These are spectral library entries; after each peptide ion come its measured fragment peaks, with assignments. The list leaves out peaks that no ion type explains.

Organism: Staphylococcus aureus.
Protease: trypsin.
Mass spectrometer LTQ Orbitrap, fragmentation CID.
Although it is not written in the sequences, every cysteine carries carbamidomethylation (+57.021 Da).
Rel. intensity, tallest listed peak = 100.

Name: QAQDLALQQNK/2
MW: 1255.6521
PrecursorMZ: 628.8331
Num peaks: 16
372.187 2 y3-17
389.214 6 y3
426.163 9 b4-17
517.273 13 y4
539.247 14 b5-17
610.283 13 b6-17
613.334 4 y5-17
619.828 100 precursor-18^2
684.370 4 y6-17
701.395 22 y6
723.368 8 b7-17
740.395 4 b7
814.479 3 y7
868.455 3 b8
929.509 5 y8
1057.565 3 y9
Confidence: firm